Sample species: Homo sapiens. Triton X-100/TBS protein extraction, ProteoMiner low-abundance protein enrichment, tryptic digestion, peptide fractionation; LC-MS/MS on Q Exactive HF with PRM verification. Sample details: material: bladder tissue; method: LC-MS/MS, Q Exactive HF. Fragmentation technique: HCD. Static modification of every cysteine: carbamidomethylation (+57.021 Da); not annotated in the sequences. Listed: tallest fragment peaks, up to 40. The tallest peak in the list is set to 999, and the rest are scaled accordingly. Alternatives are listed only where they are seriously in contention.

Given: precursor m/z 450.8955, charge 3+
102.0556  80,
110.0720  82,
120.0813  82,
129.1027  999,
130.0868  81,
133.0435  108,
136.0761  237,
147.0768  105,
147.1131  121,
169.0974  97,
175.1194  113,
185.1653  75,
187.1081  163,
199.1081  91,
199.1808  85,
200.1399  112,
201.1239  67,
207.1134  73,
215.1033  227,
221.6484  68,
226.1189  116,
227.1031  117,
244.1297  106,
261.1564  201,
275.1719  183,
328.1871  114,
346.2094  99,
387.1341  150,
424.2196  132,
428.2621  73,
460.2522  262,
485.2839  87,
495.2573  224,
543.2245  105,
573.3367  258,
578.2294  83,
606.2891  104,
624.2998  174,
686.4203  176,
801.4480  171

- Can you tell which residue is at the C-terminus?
  Lysine, written K.

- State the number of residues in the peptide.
  The peptide is 11 residues long.

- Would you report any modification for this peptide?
  Negative.

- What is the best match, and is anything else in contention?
  VKPECLEAYNK
Estimated probability: 99%
Other contenders: none in contention

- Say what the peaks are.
  102.06 [E immonium], 129.10 [y1-18], 130.09 [y1-17], 133.04 [C(cam) immonium], 136.08 [Y immonium], 147.11 [y1], 244.13 [y2-17], 261.16 [y2], 387.13 [int(PEC)], 424.22 [y3], 495.26 [y4], 606.29 [y5-18], 624.30 [y5]

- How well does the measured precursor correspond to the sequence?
  With a calculated m/z of 450.8956, the error comes to -0.2 ppm.

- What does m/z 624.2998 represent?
  The ion at m/z 624.2998 is y5, corresponding to the last 5 residues (EAYNK), charge 1+.

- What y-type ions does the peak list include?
  y1, y2, y3, y4 and y5.

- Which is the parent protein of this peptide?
  Protein NipSnap homolog 2 (NIPSNAP2, O75323), residues 81 to 91.